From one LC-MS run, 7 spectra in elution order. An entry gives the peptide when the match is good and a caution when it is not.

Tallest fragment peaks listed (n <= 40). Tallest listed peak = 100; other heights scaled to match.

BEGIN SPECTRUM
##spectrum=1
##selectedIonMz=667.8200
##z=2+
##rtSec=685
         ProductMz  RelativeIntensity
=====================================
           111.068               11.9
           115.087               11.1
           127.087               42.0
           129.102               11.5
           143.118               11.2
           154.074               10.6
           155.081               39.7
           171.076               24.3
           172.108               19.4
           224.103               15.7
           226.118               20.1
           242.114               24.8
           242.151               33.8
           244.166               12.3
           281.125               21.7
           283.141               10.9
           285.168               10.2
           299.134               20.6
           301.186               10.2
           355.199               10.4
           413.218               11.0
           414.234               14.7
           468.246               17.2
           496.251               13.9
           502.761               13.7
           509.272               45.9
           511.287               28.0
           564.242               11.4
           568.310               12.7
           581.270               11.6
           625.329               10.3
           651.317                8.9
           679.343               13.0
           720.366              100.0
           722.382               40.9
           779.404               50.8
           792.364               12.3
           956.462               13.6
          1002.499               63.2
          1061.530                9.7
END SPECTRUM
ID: no confident match

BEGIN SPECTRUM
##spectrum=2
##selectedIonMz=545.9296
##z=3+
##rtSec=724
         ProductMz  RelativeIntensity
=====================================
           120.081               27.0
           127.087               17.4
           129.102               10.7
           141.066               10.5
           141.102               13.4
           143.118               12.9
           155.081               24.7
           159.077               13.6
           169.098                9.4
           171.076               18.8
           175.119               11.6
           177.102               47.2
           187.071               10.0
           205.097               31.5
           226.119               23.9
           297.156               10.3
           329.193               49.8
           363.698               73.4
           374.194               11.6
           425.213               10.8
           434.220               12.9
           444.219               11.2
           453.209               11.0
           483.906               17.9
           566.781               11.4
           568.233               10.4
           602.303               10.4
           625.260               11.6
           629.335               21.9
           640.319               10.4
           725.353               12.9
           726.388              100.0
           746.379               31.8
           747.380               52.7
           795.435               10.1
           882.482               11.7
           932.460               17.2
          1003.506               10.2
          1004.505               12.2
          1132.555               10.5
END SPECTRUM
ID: GEP[Oxidation]GGPGADGVPGKDGPR 0.35 / none of these 0.65
Peak identities:
- 127.087: int GP-CO
- 155.081: int GP
- 159.077: a2+
- 171.076: int P[Oxidation]G
- 175.119: y1+
- 187.071: b2+
- 226.119: int PGA
- 329.193: y3+
- 363.698: y7++
- 444.219: y4+
- 453.209: int P[Oxidation]GGPGA
- 483.906: y16+++
- 568.233: b7+
- 629.335: y6+
- 640.319: y14++
- 725.353: y16++
- 726.388: y7+
- 882.482: y9+

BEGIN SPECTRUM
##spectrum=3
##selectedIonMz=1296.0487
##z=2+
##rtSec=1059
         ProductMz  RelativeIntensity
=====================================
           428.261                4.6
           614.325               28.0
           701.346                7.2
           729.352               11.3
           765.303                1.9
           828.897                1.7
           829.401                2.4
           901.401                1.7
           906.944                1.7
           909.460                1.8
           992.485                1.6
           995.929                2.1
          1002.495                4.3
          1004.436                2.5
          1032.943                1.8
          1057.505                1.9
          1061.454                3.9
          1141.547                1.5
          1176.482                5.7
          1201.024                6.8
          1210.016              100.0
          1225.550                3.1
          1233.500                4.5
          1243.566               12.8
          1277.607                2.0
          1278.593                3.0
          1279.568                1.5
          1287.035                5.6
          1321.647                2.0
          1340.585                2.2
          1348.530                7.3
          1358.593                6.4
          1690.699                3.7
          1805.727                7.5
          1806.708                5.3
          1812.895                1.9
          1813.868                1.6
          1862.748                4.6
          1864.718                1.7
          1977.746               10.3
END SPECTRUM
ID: GDP[Oxidation]GPSGPP[Oxidation]GPP[Oxidation]GDDGERGDDGEVGPR 0.30 / none of these 0.70
Peak identities:
- 428.261: y4+
- 614.325: y6+
- 729.352: y7+
- 901.401: y9+
- 995.929: y20-NH3++
- 1004.436: y20++
- 1032.943: y21++
- 1057.505: y10+
- 1061.454: b12+
- 1201.024: y25-H2O++
- 1210.016: y25++
- 1225.550: y12-H2O+
- 1233.500: b14+
- 1243.566: y12+
- 1287.035: precursor-H2O++
- 1340.585: y13-H2O+
- 1348.530: b15+
- 1358.593: y13+
- 1690.699: b18+
- 1862.748: b20+

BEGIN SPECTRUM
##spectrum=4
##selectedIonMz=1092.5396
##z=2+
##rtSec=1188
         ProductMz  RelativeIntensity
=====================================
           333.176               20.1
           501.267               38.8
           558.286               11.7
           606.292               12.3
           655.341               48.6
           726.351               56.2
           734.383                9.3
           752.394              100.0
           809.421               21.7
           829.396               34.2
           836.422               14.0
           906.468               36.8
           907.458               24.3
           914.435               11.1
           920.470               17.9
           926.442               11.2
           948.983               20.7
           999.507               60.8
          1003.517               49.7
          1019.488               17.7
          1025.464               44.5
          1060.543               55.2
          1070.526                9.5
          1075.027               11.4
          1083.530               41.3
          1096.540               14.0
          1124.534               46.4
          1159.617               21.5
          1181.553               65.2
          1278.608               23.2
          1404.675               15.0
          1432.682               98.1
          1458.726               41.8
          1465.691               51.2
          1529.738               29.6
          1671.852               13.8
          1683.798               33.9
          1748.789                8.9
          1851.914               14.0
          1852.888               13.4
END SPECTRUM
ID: GETGPAGRP[Oxidation]GEVGPPGPPGPAGEK 0.70 / none of these 0.30
Peak identities:
- 333.176: y3+
- 501.267: y5+
- 558.286: y6+
- 655.341: y7+
- 726.351: b8+
- 734.383: y8-H2O+
- 752.394: y8+
- 809.421: y9+
- 836.422: y18++
- 906.468: y10+
- 920.470: y20++
- 948.983: y21++
- 999.507: y22++
- 1003.517: y11+
- 1019.488: b23++
- 1025.464: b11+
- 1060.543: y12+
- 1083.530: precursor-H2O++
- 1096.540: a12+
- 1124.534: b12+
- 1159.617: y13+
- 1181.553: b13+
- 1278.608: b14+
- 1432.682: b16+
- 1458.726: y16+
- 1529.738: b17+
- 1671.852: y18+
- 1683.798: b19+
- 1851.914: b21+

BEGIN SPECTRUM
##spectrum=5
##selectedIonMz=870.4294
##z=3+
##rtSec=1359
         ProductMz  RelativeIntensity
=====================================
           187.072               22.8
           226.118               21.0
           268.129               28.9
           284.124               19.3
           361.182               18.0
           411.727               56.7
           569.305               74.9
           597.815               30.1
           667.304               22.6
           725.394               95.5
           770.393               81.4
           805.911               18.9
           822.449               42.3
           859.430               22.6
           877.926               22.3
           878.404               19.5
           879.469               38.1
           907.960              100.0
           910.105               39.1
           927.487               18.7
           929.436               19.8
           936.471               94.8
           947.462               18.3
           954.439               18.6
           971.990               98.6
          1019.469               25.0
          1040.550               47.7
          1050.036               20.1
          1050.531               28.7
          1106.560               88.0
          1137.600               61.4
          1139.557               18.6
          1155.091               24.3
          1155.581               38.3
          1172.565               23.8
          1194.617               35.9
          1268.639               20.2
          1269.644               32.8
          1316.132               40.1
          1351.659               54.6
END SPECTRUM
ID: GEGGPP[Oxidation]GVAGPPGGSGPAGPP[Oxidation]GPQGVKGER 0.35 / none of these 0.65
Peak identities:
- 187.072: b2+
- 226.118: int PQ
- 268.129: int GPP[Oxidation]
- 361.182: y3+
- 569.305: y11++
- 597.815: y12++
- 667.304: b8+
- 859.430: y19++
- 907.960: y20++
- 936.471: y21++
- 971.990: y22++
- 1040.550: y10+
- 1050.036: y24++
- 1050.531: y24++ iso1
- 1106.560: y25++
- 1137.600: y11+
- 1155.091: y26++
- 1194.617: y12+

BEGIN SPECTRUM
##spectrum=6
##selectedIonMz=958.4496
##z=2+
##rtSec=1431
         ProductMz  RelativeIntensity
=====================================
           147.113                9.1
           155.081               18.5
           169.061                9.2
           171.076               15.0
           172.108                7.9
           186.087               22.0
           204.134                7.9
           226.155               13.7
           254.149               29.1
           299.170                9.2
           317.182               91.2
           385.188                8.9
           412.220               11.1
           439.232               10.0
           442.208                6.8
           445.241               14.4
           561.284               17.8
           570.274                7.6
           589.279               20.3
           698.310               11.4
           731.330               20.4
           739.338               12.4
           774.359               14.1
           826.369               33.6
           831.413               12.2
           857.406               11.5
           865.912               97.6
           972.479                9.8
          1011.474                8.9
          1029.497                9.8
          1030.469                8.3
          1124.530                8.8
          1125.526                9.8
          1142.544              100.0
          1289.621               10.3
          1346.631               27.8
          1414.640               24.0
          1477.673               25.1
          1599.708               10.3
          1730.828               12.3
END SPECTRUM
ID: GQPGVMGFP[Oxidation]GP[Oxidation]KGNDGAP[Oxidation]GK 0.75 / none of these 0.25
Peak identities:
- 147.113: y1+
- 155.081: int PG
- 169.061: b2-NH3+
- 171.076: int P[Oxidation]G
- 186.087: b2+
- 204.134: y2+
- 254.149: int PGV
- 299.170: y3-H2O+
- 317.182: y3+
- 385.188: int PGVM
- 412.220: int P[Oxidation]GP[Oxidation]K
- 439.232: b5+
- 442.208: int PGVMG
- 445.241: y5+
- 570.274: b6+
- 589.279: int PGVMGF
- 731.330: y8+
- 739.338: y15++
- 774.359: b8+
- 857.406: y18-NH3++
- 865.912: y18++
- 972.479: y10+
- 1029.497: y11+
- 1124.530: y12-H2O+
- 1125.526: y12-NH3+
- 1142.544: y12+
- 1289.621: y13+
- 1346.631: y14+
- 1477.673: y15+
- 1599.708: b17+
- 1730.828: y18+

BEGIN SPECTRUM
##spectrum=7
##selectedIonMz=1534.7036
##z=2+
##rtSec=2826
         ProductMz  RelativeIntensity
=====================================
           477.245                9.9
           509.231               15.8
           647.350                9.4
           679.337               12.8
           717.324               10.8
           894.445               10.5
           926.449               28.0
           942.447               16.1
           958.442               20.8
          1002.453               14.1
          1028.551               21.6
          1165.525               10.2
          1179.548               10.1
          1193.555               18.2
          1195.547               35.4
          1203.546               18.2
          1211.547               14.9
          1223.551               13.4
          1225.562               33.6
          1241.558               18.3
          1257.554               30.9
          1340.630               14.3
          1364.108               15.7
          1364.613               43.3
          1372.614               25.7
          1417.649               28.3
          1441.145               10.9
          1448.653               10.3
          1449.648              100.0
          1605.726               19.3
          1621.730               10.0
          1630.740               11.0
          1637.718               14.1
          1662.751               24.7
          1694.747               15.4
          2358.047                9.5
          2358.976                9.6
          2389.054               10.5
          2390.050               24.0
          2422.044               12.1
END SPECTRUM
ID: GLP[Oxidation]GPP[Oxidation]GAP[Oxidation]GPQGFQGPPGEP[Oxidation]GEPGASGPMGPR 0.10 / GLP[Oxidation]GPP[Oxidation]GAP[Oxidation]GPQGFQGPPGEPGEP[Oxidation]GASGPMGPR 0.10 / GLP[Oxidation]GPP[Oxidation]GAP[Oxidation]GPQGFQGPPGEPGEPGASGP[Oxidation]MGPR 0.05 / GLP[Oxidation]GPP[Oxidation]GAP[Oxidation]GPQGFQGPPGEPGEPGASGPMGP[Oxidation]R 0.05 / none of these 0.70
Too few site-determining ions to place the modification firmly.
Peak identities (best match):
- 509.231: int P[Oxidation]GPP[Oxidation]GA
- 679.337: b8+
- 926.449: y10+
- 1195.547: y25++
- 1225.562: y13+
- 1364.613: y29++
- 1441.145: y31-NH3++
- 1449.648: y31++
- 1605.726: y17+
- 1662.751: y18+
- 2390.050: y25+

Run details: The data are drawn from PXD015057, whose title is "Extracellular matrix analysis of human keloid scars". Sample: Homo sapiens. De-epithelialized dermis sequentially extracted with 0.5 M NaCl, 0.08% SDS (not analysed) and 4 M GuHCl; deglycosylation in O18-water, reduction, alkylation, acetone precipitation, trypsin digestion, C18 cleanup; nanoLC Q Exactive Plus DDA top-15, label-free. Protease: trypsin.